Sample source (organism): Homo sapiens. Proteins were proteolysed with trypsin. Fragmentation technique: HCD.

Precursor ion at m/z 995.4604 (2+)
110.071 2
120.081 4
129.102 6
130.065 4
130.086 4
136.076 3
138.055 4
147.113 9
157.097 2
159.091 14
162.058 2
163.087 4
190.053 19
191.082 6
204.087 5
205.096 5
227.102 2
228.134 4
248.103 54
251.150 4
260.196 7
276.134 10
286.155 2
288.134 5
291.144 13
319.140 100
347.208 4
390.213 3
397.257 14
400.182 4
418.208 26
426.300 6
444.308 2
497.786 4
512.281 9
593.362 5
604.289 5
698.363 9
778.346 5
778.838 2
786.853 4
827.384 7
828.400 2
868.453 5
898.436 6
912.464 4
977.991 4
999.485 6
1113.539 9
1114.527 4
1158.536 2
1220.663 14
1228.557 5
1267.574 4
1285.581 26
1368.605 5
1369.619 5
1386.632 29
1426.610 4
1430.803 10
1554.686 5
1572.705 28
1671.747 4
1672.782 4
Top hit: (carb)-FGAVWTGDNTAEWDHLK 99%
Chemical formula: C90H124N24O28 | Theoretical neutral mass: 1988.9017 Da | Protein match: Neutral alpha-glucosidase AB (GANAB, Q14697) | Protein positions: 611-627 | Observed mass: 1988.906 Da
Labelled peaks:
| m/z | ion |
|---|---|
| 147.113 | y1 |
| 260.196 | y2 |
| 397.257 | y3 |
| 512.281 | y4 |
| 698.363 | y5 |
| 898.436 | y7 |
| 999.485 | y8 |
| 1113.539 | y9 |
| 1228.557 | y10 |
| 1285.581 | y11 |
| 1386.632 | y12 |
| 1572.705 | y13 |
| 786.853 | y13(2+) |
| 191.082 | b1 |
| 248.103 | b2 |
| 319.140 | b3 |
| 418.208 | b4 |
| 604.289 | b5 |
| 129.102 | y1-H2O |
| 130.086 | y1-NH3 |
| 1267.574 | y11-H2O |
| 1368.605 | y12-H2O |
| 1369.619 | y12-NH3 |
| 1554.686 | y13-H2O |
| 778.346 | y13-NH3(2+) |
| 827.384 | y14-H2O(2+) |
| 163.087 | a1 |
| 291.144 | a3 |
| 390.213 | a4 |
| 228.134 | GAV internal |
| 251.150 | HL internal |
| 286.155 | VW internal |
| 288.134 | WT internal |
| 110.071 | imm(H) |
| 120.081 | imm(F) |
| 159.091 | imm(W) |